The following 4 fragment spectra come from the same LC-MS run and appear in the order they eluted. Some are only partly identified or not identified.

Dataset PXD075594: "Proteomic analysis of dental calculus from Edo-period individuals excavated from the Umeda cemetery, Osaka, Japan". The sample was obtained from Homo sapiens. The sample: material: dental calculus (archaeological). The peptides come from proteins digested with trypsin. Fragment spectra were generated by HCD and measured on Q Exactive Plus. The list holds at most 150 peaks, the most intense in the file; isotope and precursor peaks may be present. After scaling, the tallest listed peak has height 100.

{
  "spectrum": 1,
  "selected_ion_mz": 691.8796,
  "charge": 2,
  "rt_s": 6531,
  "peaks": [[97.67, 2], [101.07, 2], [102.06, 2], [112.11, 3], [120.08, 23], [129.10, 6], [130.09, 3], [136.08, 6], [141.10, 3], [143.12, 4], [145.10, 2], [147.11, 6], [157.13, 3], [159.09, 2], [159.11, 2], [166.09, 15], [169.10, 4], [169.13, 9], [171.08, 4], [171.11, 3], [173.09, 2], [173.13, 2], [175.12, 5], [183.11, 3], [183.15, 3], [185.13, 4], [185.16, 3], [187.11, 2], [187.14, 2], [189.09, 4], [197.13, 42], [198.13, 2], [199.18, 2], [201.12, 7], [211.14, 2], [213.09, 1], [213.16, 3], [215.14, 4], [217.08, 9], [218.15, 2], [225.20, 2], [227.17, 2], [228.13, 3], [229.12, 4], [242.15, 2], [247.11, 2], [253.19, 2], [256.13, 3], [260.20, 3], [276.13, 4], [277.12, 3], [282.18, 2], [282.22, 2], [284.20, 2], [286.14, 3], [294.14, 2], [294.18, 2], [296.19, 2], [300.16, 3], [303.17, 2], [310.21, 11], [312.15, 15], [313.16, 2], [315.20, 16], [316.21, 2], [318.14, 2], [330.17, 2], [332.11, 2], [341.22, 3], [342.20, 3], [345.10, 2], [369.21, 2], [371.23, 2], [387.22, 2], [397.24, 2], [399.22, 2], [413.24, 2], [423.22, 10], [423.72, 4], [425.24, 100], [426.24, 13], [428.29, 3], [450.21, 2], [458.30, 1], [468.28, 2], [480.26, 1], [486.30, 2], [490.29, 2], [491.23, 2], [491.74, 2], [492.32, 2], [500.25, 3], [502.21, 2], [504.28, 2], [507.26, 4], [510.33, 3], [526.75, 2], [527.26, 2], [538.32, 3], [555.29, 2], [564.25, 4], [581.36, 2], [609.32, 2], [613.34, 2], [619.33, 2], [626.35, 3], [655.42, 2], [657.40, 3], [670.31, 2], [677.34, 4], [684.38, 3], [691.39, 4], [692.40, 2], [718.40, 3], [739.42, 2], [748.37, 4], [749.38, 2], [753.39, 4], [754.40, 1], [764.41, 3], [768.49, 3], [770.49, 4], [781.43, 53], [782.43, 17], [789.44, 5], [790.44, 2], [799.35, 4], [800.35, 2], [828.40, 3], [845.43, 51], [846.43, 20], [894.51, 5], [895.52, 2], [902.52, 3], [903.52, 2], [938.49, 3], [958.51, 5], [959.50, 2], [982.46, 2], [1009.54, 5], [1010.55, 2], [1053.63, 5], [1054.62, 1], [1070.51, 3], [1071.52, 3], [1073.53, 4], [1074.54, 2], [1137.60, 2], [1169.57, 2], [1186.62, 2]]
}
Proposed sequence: [Delta:H(2)C(2)]-IGLDLPALNM[Oxidation]QR
Posterior probability: 0.90
Close rivals: n/a
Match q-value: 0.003
Protein match: Myeloperoxidase (MPO, P05164)
Identified fragments:
  175.12 y1 +R
  303.17 y2 +Q
  450.21 y3 +M[Oxidation]
  564.25 y4 +N
  677.34 y5 +L
  748.37 y6 +A
  845.43 y7 +P
  423.22 y7++
  958.51 y8 +L
  1073.53 y9 +D
  1186.62 y10 +L
  197.13 b2 +[Delta:H(2)C(2)]-IG
  310.21 b3 +L
  425.24 b4 +D
  538.32 b5 +L
  613.34 y5-CH4SO
  684.38 y6-CH4SO
  781.43 y7-CH4SO
  828.40 y7-NH3
  894.51 y8-CH4SO
  1009.54 y9-CH4SO
  112.11 a1
  169.13 a2
  282.22 a3
  397.24 a4
  510.33 a5
  141.10 internal-PA-CO
  143.12 internal-GL-CO
  157.13 internal-AL-CO
  169.10 internal-PA
  171.11 internal-GL
  183.15 internal-LP-CO
  185.13 internal-AL
  201.12 internal-LD-CO
  211.14 internal-LP
  228.13 internal-LN
  229.12 internal-LD
  282.18 internal-LPA
  286.14 internal-GLD
  342.20 internal-LDL
  399.22 internal-GLDL
  101.07 Q immonium
  198.13 b2 13C
  423.72 y7++ 13C
  426.24 b4 13C
  749.38 y6 13C
  782.43 y7-CH4SO 13C
  846.43 y7 13C
  895.52 y8-CH4SO 13C
  1010.55 y9-CH4SO 13C
  1074.54 y9 13C

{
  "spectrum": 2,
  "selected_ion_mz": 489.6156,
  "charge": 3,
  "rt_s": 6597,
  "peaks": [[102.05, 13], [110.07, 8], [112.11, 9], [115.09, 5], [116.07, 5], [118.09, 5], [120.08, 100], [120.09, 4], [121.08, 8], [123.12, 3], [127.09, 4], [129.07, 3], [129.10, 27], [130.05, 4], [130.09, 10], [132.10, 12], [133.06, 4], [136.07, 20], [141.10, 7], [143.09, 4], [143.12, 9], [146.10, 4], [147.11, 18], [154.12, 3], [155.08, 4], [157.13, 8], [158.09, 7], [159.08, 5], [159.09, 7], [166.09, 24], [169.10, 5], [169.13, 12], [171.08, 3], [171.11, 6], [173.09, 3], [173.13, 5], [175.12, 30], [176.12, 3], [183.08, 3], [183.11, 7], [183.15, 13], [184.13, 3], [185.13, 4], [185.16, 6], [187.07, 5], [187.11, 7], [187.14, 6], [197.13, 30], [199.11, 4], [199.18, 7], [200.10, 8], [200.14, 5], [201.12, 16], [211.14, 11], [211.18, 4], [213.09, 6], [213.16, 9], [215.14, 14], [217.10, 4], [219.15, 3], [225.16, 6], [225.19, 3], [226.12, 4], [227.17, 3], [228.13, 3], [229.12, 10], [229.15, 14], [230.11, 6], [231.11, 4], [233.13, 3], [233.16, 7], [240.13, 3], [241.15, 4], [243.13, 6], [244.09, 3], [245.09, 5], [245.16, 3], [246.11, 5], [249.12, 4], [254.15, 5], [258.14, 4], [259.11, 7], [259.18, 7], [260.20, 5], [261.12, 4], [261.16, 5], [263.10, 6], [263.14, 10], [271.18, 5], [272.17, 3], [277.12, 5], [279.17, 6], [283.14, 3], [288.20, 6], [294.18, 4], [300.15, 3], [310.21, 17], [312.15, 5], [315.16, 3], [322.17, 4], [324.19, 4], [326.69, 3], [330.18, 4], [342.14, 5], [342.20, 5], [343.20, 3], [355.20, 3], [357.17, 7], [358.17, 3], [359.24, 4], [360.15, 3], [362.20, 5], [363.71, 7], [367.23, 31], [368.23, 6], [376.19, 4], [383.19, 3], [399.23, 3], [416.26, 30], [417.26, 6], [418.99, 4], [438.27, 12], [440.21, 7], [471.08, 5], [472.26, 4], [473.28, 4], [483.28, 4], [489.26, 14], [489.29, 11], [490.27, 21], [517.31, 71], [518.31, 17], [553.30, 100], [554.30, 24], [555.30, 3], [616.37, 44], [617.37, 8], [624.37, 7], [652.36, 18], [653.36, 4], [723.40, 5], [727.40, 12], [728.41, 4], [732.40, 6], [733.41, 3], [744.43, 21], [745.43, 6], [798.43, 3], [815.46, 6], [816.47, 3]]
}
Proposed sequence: [Delta:H(2)C(2)]-LGLGADVAQVTGALR
Posterior probability: 0.90
Close rivals: n/a
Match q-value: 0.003
Protein match: Matrix metalloproteinase-9 (MMP9, P14780)
Identified fragments:
  175.12 y1 +R
  288.20 y2 +L
  359.24 y3 +A
  416.26 y4 +G
  517.31 y5 +T
  616.37 y6 +V
  744.43 y7 +Q
  197.13 b2 +[Delta:H(2)C(2)]-LG
  310.21 b3 +L
  367.23 b4 +G
  438.27 b5 +A
  553.30 b6 +D
  652.36 b7 +V
  723.40 b8 +A
  158.09 y1-NH3
  271.18 y2-NH3
  399.23 y4-NH3
  363.71 y7-H2O++
  112.11 a1
  169.13 a2
  624.37 a7
  129.07 internal-GA
  143.12 internal-GL-CO
  157.13 internal-AL-CO
  159.08 internal-TG
  171.11 internal-GL
  173.13 internal-VT-CO
  183.11 internal-VT-H2O
  185.13 internal-AL
  187.07 internal-AD
  200.10 internal-AQ
  200.14 internal-QV-CO
  201.12 internal-VT
  228.13 internal-QV
  230.11 internal-TGA
  240.13 internal-VTG-H2O
  244.09 internal-GAD
  258.14 internal-VTG
  343.20 internal-TGAL
  357.17 internal-LGAD
  176.12 y1 13C
  368.23 b4 13C
  417.26 y4 13C
  518.31 y5 13C
  554.30 b6 13C
  555.30 b6 13C2
  617.37 y6 13C
  653.36 b7 13C
  745.43 y7 13C

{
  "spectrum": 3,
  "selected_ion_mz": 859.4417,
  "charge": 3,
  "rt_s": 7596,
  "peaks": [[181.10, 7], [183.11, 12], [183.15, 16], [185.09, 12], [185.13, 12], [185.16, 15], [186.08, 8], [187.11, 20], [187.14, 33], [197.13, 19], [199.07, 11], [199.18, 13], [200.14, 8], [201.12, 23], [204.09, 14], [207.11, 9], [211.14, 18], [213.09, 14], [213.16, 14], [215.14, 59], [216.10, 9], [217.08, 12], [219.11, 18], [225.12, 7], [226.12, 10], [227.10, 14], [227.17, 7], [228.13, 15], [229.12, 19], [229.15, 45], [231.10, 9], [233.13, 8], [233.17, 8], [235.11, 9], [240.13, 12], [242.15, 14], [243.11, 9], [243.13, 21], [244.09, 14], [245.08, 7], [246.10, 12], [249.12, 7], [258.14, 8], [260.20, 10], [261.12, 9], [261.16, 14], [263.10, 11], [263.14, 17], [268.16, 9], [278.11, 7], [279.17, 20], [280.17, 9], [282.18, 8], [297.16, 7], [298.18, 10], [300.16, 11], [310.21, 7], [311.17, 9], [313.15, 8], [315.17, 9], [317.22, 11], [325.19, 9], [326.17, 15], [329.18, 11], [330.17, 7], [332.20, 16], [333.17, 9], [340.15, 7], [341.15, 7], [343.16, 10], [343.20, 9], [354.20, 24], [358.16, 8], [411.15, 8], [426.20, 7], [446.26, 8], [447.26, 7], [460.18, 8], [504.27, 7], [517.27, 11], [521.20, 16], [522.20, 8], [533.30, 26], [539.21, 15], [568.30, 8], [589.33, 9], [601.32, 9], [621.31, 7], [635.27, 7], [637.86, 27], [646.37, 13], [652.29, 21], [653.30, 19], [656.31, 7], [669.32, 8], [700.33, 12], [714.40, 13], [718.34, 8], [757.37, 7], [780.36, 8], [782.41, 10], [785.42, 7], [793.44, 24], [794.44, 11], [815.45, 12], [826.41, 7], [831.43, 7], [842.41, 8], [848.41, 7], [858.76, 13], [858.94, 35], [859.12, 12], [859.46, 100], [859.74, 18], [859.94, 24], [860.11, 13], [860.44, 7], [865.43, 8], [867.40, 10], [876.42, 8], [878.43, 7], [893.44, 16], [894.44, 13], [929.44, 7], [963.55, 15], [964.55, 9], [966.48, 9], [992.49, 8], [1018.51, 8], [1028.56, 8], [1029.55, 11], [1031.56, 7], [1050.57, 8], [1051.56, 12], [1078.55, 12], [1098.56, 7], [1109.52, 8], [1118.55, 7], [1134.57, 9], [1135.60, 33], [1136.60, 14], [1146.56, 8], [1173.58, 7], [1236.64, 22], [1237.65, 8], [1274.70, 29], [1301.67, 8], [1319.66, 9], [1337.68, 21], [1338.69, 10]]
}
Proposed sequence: TLNQPDSQ[Deamidated]LQLTTGN[Deamidated]GLFLSEGLK
Posterior probability: 0.40
Close rivals: TLNQPDSQLQ[Deamidated]LTTGN[Deamidated]GLFLSEGLK (confidence 0.40); TLNQPDSQLQLTTGN[Deamidated]GLFLSEGLK isolated at M+1 (confidence 0.10); TLNQ[Deamidated]PDSQLQLTTGN[Deamidated]GLFLSEGLK (confidence 0.05)
Protein match: Alpha-1-antitrypsin (SERPINA1, P01009)
Identified fragments for the first candidate:
  260.20 y2 +LK
  317.22 y3 +G
  446.26 y4 +E
  533.30 y5 +S
  646.37 y6 +L
  793.44 y7 +F
  963.55 y9 +GL
  1135.60 y11 +GN[Deamidated]
  568.30 y11++
  1236.64 y12 +T
  1337.68 y13 +T
  215.14 b2 +TL
  329.18 b3 +N
  669.32 b6 +QPD
  258.14 y5-H2O++
  197.13 b2-H2O
  311.17 b3-H2O
  652.29 b6-NH3
  1109.52 b10-NH3
  187.14 a2
  300.16 internal-EGL
  325.19 internal-QLT-H2O
  330.17 internal-SQ[Deamidated]L
  341.15 internal-QPD
  343.16 internal-GN[Deamidated]GL
  343.20 internal-QLT
  794.44 y7 13C
  964.55 y9 13C
  1136.60 y11 13C
  1237.65 y12 13C
  1338.69 y13 13C

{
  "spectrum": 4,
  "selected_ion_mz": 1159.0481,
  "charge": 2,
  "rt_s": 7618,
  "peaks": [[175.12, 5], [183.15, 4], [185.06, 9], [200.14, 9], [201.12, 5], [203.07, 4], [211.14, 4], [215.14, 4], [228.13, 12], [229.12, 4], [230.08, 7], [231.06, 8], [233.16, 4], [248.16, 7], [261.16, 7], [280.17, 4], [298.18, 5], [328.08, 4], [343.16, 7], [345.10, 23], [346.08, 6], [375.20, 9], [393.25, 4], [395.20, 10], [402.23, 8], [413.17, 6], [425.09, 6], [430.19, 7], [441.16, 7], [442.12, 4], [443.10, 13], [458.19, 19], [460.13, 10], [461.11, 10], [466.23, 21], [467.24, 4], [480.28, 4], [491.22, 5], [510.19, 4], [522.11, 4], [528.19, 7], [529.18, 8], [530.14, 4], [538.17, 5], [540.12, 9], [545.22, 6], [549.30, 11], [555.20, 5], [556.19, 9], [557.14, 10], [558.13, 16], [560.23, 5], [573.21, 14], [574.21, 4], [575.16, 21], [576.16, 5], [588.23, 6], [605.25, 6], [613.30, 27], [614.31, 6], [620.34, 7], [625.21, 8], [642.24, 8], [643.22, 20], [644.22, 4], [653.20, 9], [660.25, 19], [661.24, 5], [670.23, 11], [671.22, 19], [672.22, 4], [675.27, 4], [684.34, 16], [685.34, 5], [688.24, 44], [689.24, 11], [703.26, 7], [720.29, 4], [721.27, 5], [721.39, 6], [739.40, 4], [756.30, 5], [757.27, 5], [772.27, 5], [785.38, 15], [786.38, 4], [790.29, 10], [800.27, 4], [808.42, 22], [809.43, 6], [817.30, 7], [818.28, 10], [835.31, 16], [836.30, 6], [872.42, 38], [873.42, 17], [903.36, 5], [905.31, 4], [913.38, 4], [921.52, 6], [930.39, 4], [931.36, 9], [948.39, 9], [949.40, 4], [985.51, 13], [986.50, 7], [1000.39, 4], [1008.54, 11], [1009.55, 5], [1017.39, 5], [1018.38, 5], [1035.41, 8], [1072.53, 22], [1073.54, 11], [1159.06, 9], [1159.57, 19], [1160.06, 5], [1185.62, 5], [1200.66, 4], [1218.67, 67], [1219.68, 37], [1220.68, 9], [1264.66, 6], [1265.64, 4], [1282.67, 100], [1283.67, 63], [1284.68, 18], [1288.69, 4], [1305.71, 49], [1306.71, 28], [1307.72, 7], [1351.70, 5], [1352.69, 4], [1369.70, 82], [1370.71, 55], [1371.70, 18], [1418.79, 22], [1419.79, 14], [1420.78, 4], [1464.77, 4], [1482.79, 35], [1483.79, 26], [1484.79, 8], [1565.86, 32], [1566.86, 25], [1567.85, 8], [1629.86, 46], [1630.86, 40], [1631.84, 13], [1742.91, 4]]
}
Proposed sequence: NDN[Deamidated]DN[Deamidated]IFLSPLSISTAFAM[Oxidation]TK
Posterior probability: 0.85
Close rivals: N[Deamidated]DNDN[Deamidated]IFLSPLSISTAFAM[Oxidation]TK (confidence 0.10)
Positional isomers that this scan does not fully resolve.
Protein match: Antithrombin-III (SERPINC1, P01008)
Identified fragments for the first candidate:
  248.16 y2 +TK
  395.20 y3 +M[Oxidation]
  466.23 y4 +A
  613.30 y5 +F
  684.34 y6 +A
  785.38 y7 +T
  872.42 y8 +S
  985.51 y9 +I
  1072.53 y10 +S
  1185.62 y11 +L
  1282.67 y12 +P
  1369.70 y13 +S
  1482.79 y14 +L
  1629.86 y15 +F
  230.08 b2 +ND
  345.10 b3 +N[Deamidated]
  460.13 b4 +D
  575.16 b5 +N[Deamidated]
  688.24 b6 +I
  835.31 b7 +F
  948.39 b8 +L
  402.23 y4-CH4SO
  549.30 y5-CH4SO
  620.34 y6-CH4SO
  721.39 y7-CH4SO
  808.42 y8-CH4SO
  1008.54 y10-CH4SO
  1218.67 y12-CH4SO
  1264.66 y12-H2O
  1265.64 y12-NH3
  1305.71 y13-CH4SO
  1351.70 y13-H2O
  1418.79 y14-CH4SO
  1464.77 y14-H2O
  1565.86 y15-CH4SO
  328.08 b3-NH3
  442.12 b4-H2O
  443.10 b4-NH3
  557.14 b5-H2O
  558.13 b5-NH3
  670.23 b6-H2O
  671.22 b6-NH3
  817.30 b7-H2O
  818.28 b7-NH3
  930.39 b8-H2O
  931.36 b8-NH3
  660.25 a6
  183.15 internal-PL-CO
  201.12 internal-LS
  203.07 internal-DN[Deamidated]-CO
  211.14 internal-PL
  229.12 internal-N[Deamidated]I
  231.06 internal-DN[Deamidated]
  233.16 internal-IF-CO
  261.16 internal-IF
  280.17 internal-LSP-H2O
  298.18 internal-LSP
  461.11 internal-DN[Deamidated]DN[Deamidated]
  491.22 internal-DN[Deamidated]IF
  467.24 y4 13C
  576.16 b5 13C
  614.31 y5 13C
  672.22 b6-NH3 13C
  685.34 y6 13C
  689.24 b6 13C
  786.38 y7 13C
  809.43 y8-CH4SO 13C
  836.30 b7 13C
  873.42 y8 13C
  949.40 b8 13C
  1009.55 y10-CH4SO 13C
  1073.54 y10 13C
  1219.68 y12-CH4SO 13C
  1220.68 y12-CH4SO 13C2
  1283.67 y12 13C
  1284.68 y12 13C2
  1306.71 y13-CH4SO 13C
  1307.72 y13-CH4SO 13C2
  1370.71 y13 13C
  1371.70 y13 13C2
  1419.79 y14-CH4SO 13C
  1483.79 y14 13C
  1484.79 y14 13C2
  1566.86 y15-CH4SO 13C
  1567.85 y15-CH4SO 13C2
  1630.86 y15 13C